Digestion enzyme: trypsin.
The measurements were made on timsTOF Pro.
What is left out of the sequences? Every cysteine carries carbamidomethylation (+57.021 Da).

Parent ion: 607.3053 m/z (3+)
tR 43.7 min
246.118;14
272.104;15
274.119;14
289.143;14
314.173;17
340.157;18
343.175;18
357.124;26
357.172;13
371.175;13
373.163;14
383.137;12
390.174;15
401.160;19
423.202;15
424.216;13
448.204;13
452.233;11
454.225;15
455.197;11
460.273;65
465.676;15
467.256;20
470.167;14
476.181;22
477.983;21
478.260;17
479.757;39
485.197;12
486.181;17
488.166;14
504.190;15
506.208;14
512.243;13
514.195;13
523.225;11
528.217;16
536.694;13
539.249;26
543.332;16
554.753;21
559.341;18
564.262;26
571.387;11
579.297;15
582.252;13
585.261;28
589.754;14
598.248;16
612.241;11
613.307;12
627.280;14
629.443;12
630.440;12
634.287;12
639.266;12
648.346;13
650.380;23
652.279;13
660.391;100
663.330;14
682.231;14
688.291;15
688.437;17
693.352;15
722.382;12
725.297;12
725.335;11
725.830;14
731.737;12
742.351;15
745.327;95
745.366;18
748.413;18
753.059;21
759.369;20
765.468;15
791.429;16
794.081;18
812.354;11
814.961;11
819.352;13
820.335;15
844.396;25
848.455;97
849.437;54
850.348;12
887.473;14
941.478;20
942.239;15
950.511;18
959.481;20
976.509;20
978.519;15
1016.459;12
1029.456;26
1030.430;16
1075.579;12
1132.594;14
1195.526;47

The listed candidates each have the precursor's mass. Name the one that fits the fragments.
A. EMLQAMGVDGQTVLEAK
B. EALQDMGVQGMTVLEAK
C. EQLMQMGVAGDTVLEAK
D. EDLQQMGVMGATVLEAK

Choice B, EALQDMGVQGMTVLEAK. The matched b and y ions number 3 for A, 13 for B, 3 for C and 5 for D.

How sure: confident
Fragment matches: y4 460.273 | y5 559.341 | y6 660.391 | y7 791.429 | y8 848.455 | y9 976.509 | y10 1075.579 | y11 1132.594 | b3 314.173 | b6 688.291 | b7 745.327 | b8 844.396 | b10 1029.456 | y9-NH3 959.481 | y9-H2O++ 479.757 | y14-NH3++ 745.366 | b4-H2O 424.216 | b5-H2O 539.249 | LQD internal 357.172